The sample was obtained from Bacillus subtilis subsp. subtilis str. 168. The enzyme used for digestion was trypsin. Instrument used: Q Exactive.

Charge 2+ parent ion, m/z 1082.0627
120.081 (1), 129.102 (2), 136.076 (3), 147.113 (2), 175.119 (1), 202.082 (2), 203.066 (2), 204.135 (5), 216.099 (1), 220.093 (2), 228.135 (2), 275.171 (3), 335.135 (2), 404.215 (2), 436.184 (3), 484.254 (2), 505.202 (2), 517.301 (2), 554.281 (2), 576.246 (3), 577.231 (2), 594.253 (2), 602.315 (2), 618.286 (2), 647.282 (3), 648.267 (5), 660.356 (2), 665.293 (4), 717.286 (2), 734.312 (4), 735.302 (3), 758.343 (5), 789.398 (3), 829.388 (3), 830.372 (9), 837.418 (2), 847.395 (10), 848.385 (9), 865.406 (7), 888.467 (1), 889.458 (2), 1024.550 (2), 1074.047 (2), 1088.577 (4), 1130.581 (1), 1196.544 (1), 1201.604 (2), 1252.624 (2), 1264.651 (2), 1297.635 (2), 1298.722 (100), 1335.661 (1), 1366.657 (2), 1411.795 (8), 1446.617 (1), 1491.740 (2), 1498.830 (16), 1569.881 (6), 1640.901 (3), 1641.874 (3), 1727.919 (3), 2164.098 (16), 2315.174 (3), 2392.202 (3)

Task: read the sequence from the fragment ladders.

At charge 2+, a precursor m/z of 1082.0627 gives a neutral mass of 2162.111 Da.

For the y series, read from the C-terminus and start from water plus a proton (19.018):
y1 147.113: +128.095 = K
y2 204.135: +57.022 = G
y3 275.171: +71.036 = A
y4 404.215: +129.044 = E
y5 517.301: +113.086 = L/I
y6 660.356: +143.055 = E(+14.02)
y7 789.398: +129.042 = E
y8 888.467: +99.069 = V
y10 1088.577: +200.110 = a mass that would fit L/I + S, or T + V
y12 1298.722: +210.145 = a mass that would fit L/I + P
y13 1411.795: +113.073 = L/I
y14 1498.830: +87.035 = S
y15 1569.881: +71.051 = A
y16 1640.901: +71.020 = A
From the last y ion to the intact peptide (MH+): 522.22 = a gap, not read here

b fragments, read from the N-terminus, starting with one proton (1.007):
b ion 335.135: +334.128 = a gap, not read here
b ion 436.184: +101.049 = T
b ion 594.253: +158.069 = a mass that would fit A + S, or G + T
b ion 665.293: +71.040 = A
b ion 865.406: +200.113 = a mass that would fit L/I + S, or T + V

Joining the ladders at b 436.184 and y 1640.901: 87.04 = S

Sequence with mass gaps: [334.128]TSAASL[210.145][200.110]VEE(+14.02)LEAGK. L is written for L/I.

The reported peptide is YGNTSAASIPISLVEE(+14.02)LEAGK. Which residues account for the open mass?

YGN weighs 334.128, for the gap of 334.128.
PI weighs 210.137, for the gap of 210.145.
SL weighs 200.116, for the gap of 200.110.
Peptide mass: 2162.111 Da (calculated).

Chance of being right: 85%
Fragment matches: 129.102: y1-H2O; 136.076: Y immonium; 147.113: y1; 204.135: y2; 216.099: internal NT; 275.171: y3; 335.135: b3; 404.215: y4; 436.184: b4; 505.202: b5-H2O; 517.301: y5; 576.246: b6-H2O; 577.231: b6-NH3; 594.253: b6; 647.282: b7-H2O; 648.267: b7-NH3; 660.356: y6; 665.293: b7; 734.312: b8-H2O; 735.302: b8-NH3; 789.398: y7; 847.395: b9-H2O; 848.385: b9-NH3; 865.406: b9; 888.467: y8; 1088.577: y10; 1298.722: y12; 1411.795: y13; 1498.830: y14; 1569.881: y15; 1640.901: y16